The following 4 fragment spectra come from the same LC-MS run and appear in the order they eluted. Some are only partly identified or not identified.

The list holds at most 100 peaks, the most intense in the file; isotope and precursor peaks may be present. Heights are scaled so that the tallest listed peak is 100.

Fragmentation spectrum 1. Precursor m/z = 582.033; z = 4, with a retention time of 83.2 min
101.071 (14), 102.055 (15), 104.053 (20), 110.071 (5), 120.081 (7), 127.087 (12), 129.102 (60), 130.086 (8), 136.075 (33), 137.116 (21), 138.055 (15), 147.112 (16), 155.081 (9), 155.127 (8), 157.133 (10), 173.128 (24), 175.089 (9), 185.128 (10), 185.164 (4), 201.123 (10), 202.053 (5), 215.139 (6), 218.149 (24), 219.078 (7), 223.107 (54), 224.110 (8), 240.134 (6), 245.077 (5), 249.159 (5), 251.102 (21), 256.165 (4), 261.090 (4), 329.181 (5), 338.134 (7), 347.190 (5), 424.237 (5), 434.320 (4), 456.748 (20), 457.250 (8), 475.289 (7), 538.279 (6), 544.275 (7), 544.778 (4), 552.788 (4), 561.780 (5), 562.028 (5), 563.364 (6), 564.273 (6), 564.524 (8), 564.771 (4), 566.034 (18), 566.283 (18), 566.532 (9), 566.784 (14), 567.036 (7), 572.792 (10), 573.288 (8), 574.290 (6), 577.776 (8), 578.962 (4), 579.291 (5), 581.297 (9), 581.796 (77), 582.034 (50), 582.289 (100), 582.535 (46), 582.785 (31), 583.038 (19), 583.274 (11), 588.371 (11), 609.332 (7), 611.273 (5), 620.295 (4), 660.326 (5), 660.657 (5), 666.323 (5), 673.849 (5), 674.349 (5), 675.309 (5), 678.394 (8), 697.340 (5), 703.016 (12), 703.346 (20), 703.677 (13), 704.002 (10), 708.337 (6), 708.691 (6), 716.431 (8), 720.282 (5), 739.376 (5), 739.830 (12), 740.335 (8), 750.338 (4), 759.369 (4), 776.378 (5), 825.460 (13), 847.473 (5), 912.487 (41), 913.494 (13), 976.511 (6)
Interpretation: AM(ox)KDEEKMEIQEMQLKEAK (confidence 50%) / AM(ox)KDEEKMELQEMQLKEAK (confidence 50%)
Peak assignments, taking the likeliest candidate: y1 147.11, y2 218.15, y3 347.19, y4 475.29, y5 588.37, y6 716.43, y7 847.47, y7^2 424.24, y8 976.51, y9^2 552.79, y10^2 609.33, y11^2 673.85, y12^2 739.38, y14^3 578.96, y17^3 703.02, y18^4 564.27, b2 219.08, b6 720.28, b10^2 611.27, b11^2 675.31, b12^2 739.83, b16^3 660.33, y1-H2O 129.10, y1-NH3 130.09, y2-NH3 201.12, y3-H2O 329.18, y9-NH3^2 544.28, b2-CH4SO 155.08, p-CH4SO^4 566.03, p-NH3^4 577.78, p^4 582.03, imm Q 101.07, imm E 102.06, imm M 104.05, y9-NH3^2 M+1 544.78, y18^4 M+1 564.52, y18^4 M+2 564.77, p-CH4SO^4 M+1 566.28, p-CH4SO^4 M+2 566.53, p-CH4SO^4 M+3 566.78, y14^3 M+1 579.29, p^4 M+1 582.29, p^4 M+2 582.54, p^4 M+3 582.79, b16^3 M+1 660.66, y11^2 M+1 674.35, y17^3 M+1 703.35, y17^3 M+2 703.68, b12^2 M+1 740.34

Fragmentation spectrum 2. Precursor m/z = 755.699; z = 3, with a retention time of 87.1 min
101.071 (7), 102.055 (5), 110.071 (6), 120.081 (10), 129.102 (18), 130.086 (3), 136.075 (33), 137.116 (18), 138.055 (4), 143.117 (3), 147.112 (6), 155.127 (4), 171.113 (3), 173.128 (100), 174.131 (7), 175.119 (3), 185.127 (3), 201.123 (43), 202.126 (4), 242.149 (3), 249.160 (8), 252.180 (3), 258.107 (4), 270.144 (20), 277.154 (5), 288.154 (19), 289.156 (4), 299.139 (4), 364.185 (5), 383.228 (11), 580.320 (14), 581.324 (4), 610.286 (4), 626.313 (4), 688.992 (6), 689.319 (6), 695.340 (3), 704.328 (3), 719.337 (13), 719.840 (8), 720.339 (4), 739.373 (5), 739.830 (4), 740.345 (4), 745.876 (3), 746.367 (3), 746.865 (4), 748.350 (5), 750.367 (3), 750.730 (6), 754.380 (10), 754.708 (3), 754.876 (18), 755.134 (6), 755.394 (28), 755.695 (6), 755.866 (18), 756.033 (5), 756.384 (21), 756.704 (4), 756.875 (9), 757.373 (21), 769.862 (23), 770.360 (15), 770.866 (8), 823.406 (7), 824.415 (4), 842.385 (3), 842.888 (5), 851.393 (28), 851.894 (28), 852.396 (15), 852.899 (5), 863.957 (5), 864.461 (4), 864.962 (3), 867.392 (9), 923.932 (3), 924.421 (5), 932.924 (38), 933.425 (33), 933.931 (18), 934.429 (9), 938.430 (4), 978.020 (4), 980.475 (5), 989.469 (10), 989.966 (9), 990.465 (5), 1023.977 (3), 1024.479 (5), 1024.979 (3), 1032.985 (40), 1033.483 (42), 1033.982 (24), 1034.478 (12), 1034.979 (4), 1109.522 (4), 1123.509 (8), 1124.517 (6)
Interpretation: SISLYYTGEKGQN(deam)QDYRGGK (confidence 90%)
Calculated monoisotopic mass: 2264.0709 Da | Protein's organism: Homo sapiens
Peak assignments: y1 147.11, y5 580.32, y6 695.34, y7 823.41, y8 938.43, y10 1123.51, y13^2 719.34, y14^2 769.86, y15^2 851.39, y16^2 932.92, y17^2 989.47, y18^2 1032.99, y18^3 688.99, b2 201.12, b3 288.15, y1-H2O 129.10, y1-NH3 130.09, y15-H2O^2 842.39, y18-H2O^2 1023.98, b3-H2O 270.14, b4-H2O 383.23, a2 173.13, p^3 755.70, int(LY-CO) 249.16, int(LY) 277.15, int(SLY) 364.19, imm Q 101.07, imm E 102.06, imm Y 136.08, a2 M+1 174.13, b2 M+1 202.13, b3 M+1 289.16, y5 M+1 581.32, y13^2 M+1 719.84, y13^2 M+2 720.34, p^3 M+1 756.03, y14^2 M+1 770.36, y14^2 M+2 770.87, y7 M+1 824.42, y15-H2O^2 M+1 842.89, y15^2 M+1 851.89, y15^2 M+2 852.40, y15^2 M+3 852.90, y16^2 M+1 933.43, y16^2 M+2 933.93, y16^2 M+3 934.43, y17^2 M+1 989.97, y17^2 M+2 990.47, y18-H2O^2 M+1 1024.48, y18-H2O^2 M+2 1024.98, y18^2 M+1 1033.48, y18^2 M+2 1033.98, y18^2 M+3 1034.48, y10 M+1 1124.52

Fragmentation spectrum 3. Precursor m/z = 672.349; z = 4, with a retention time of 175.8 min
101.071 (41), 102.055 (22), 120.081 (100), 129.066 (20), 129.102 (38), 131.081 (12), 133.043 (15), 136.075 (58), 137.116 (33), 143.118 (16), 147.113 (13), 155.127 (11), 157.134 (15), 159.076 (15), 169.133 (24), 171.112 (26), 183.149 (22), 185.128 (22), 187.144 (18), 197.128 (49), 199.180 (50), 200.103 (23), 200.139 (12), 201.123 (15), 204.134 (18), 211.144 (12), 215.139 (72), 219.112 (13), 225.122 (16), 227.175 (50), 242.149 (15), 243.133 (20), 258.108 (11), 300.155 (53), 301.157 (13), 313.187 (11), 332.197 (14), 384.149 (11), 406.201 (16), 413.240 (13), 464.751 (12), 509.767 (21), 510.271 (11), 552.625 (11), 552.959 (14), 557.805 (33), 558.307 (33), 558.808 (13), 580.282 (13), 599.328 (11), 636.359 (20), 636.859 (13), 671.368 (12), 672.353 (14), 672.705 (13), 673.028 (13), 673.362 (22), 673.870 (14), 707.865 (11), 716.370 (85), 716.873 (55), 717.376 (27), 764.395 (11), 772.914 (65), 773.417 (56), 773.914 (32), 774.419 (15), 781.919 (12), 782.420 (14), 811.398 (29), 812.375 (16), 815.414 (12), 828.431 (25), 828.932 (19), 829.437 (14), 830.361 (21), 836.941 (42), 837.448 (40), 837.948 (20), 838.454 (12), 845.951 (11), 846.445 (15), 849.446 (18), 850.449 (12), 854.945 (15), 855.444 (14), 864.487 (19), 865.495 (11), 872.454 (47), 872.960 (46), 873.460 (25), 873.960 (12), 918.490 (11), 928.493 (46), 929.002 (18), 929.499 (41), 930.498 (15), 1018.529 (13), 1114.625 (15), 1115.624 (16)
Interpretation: EIGPNDGFLAQLC(cam)QLNDRLAKEGK (confidence 99%)
Calculated monoisotopic mass: 2685.3544 Da | Protein's organism: Homo sapiens
Peak assignments: y1 147.11, y2 204.13, y11^2 636.36, y12^2 716.37, y13^2 772.91, y14^2 836.94, y15^2 872.45, y22^3 815.41, b2 243.13, b3 300.16, b8 830.36, y1-H2O 129.10, y12-NH3^2 707.87, y13-NH3^2 764.40, y14-NH3^2 828.43, b2-H2O 225.12, a1 102.06, a2 215.14, int(LAQ) 313.19, int(FLA) 332.20, int(GPND) 384.15, imm Q 101.07, imm F 120.08, imm C(cam) 133.04, b3 M+1 301.16, y11^2 M+1 636.86, y12^2 M+1 716.87, y12^2 M+2 717.38, y13^2 M+1 773.42, y13^2 M+2 773.91, y13^2 M+3 774.42, y14-NH3^2 M+1 828.93, y14-NH3^2 M+2 829.44, y14^2 M+1 837.45, y14^2 M+2 837.95, y14^2 M+3 838.45, y15^2 M+1 872.96, y15^2 M+2 873.46, y15^2 M+3 873.96

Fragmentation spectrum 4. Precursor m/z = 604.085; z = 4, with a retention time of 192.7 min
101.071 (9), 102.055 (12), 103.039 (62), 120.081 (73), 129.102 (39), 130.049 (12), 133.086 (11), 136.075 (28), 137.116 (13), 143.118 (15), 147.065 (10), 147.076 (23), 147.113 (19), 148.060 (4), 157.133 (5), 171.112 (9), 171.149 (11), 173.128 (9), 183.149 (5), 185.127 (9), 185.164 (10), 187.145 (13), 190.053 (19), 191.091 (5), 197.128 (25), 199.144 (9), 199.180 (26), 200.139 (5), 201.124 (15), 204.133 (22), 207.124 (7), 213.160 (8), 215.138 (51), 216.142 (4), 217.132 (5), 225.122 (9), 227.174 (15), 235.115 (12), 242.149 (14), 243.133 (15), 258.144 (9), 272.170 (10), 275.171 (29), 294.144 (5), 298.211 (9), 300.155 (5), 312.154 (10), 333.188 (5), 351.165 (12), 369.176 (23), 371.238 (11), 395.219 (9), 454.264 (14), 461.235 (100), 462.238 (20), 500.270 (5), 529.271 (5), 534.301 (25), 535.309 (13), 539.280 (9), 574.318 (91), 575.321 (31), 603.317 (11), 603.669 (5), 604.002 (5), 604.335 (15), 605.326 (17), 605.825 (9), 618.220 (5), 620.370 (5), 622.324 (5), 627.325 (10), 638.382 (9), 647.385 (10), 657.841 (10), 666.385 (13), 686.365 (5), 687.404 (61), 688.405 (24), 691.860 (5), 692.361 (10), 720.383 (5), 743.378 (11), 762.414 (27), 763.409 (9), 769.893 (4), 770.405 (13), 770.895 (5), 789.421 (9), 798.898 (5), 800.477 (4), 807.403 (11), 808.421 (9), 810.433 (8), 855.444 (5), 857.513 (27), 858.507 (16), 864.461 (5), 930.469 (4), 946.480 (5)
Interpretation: ELSGLGSALKNPFGNAGLLLGEAGK (confidence 99%)
Calculated monoisotopic mass: 2412.3013 Da | Protein's organism: Homo sapiens
Peak assignments: y1 147.11, y2 204.13, y3 275.17, y5 461.24, y6 574.32, y7 687.40, y8 800.48, y9 857.51, b2 243.13, b5 500.27, b14^2 686.37, b15^2 743.38, y1-H2O 129.10, y3-NH3 258.14, y15-H2O^2 720.38, b2-H2O 225.12, b3-H2O 312.15, b4-H2O 369.18, b6-H2O 539.28, b9-H2O 810.43, b16-H2O^2 769.89, b17-NH3^2 798.90, b18-NH3^2 855.44, a1 102.06, a2 215.14, int(GL-CO) 143.12, int(AL-CO) 157.13, int(GL) 171.11, int(LS-CO) 173.13, int(AL) 185.13, int(LL-CO) 199.18, int(LS) 201.12, int(LL) 227.17, int(AGL) 242.15, int(LGE) 300.16, imm F 120.08, a2 M+1 216.14, y5 M+1 462.24, y6 M+1 575.32, y7 M+1 688.41

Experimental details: Biological source: Homo sapiens. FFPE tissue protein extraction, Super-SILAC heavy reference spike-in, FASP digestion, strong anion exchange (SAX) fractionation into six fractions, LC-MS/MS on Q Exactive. Experimental condition: material: prostate tissue (FFPE radical prostatectomy); extract: whole cell protein extract, SAX fractionated; method: Super-SILAC spike-in reference, Q Exactive. Proteolysis was carried out with trypsin. Fragment ions were generated by HCD.